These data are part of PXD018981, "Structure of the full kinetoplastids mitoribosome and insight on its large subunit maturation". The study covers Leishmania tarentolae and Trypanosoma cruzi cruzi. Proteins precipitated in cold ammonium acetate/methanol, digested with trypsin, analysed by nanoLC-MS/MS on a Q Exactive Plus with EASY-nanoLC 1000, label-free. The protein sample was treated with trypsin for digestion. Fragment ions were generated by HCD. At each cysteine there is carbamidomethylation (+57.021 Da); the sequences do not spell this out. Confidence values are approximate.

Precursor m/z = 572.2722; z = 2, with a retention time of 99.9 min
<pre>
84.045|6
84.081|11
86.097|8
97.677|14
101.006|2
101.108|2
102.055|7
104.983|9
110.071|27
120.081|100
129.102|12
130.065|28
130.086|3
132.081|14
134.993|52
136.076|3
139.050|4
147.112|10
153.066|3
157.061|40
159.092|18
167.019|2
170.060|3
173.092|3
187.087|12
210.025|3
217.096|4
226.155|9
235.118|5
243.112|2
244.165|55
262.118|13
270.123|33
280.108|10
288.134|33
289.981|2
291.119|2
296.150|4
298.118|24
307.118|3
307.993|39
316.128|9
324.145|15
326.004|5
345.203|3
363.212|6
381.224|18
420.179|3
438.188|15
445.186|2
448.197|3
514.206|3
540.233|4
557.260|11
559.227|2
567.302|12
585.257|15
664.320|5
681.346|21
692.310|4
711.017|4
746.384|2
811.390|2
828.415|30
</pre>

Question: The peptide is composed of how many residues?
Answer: Residue count: 8.

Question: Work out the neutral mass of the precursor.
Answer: It is 1142.530 Da, since (m/z − 1.00728) × 2 gives that value.

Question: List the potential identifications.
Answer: EWFNWHPK
Chance of being right: 0.99

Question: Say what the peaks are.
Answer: 120.081 imm(F), 244.165 y2, 288.134 a2, 828.415 y6, 110.071 imm(H), 298.118 b2-H2O, 681.346 y5, 381.224 y3, 159.092 imm(W), 324.145 WH internal, 585.257 FNWH internal, 438.188 NWH internal, 262.118 FN internal, 567.302 y4, 129.102 y1-H2O, 84.081 imm(K-NH3), 147.112 y1, 316.128 b2, 226.155 y2-H2O, 102.055 a1, 84.045 imm(E-H2O), 363.212 y3-H2O, 664.320 y5-NH3, 235.118 HP internal, 296.150 WH-CO internal, 448.197 WFN internal, 130.086 y1-NH3, 811.390 y6-NH3, 445.186 b3-H2O, 101.108 imm(K), 559.227 b4-H2O

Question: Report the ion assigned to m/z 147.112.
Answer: The peak at m/z 147.112 belongs to y1, i.e. the last residue (K), charge 1+.

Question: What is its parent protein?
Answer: Rhodanese domain-containing protein (LtaPh_3035700, A0A640KTV9, Leishmania tarentolae), residues 28 to 35.

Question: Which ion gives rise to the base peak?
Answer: The signal at m/z 120.081 is annotated imm(F): the immonium ion of phenylalanine.